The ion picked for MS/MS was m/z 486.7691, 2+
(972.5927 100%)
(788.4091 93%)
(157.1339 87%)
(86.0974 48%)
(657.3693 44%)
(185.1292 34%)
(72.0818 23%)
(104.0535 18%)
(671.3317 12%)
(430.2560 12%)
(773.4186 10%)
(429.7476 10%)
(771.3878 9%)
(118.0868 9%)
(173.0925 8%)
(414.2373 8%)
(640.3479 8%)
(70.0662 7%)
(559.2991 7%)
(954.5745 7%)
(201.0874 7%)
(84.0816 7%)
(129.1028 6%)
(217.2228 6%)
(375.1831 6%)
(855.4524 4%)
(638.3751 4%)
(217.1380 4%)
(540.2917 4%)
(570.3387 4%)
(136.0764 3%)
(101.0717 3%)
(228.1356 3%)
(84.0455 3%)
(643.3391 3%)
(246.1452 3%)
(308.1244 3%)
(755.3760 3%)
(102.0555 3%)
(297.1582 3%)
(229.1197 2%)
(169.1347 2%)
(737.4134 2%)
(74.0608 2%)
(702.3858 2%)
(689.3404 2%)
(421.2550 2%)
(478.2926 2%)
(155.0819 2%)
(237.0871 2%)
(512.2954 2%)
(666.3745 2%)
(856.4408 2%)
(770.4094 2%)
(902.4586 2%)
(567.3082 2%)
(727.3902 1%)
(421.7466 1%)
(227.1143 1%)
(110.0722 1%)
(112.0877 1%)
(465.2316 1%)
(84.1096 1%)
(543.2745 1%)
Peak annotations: 70.0662 = imm(P); 72.0818 = imm(V); 84.0455 = imm(Q-17); 86.0974 = imm(L/I); 101.0717 = imm(Q); 104.0535 = imm(M); 112.0877 = imm(R-17); 118.0868 = y1; 157.1339 = a2; 185.1292 = b2; 228.1356 = y2-18; 229.1197 = y2-17; 246.1452 = y2; 297.1582 = PAQ internal; 375.1831 = MSR internal; 414.2373 = y4; 559.2991 = b5; 570.3387 = y5; 640.3479 = y6-17; 657.3693 = y6; 727.3902 = b7; 770.4094 = y7-18; 771.3878 = y7-17; 788.4091 = y7; 855.4524 = b8
Assignment: ALMSRPAQV (confidence 0.99)
PTMs: none
Chemical formula: C41H73N13O12S
Intensity explained: 64%
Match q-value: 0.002
Protein's organism: Homo sapiens

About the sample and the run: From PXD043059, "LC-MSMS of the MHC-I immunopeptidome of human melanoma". In terms of species, the sample is from Homo sapiens. Sample conditions: extract: MHC class I immunoprecipitated peptides. The spectra come from peptides that were not subjected to protease digestion. MS/MS acquired on orbitrap.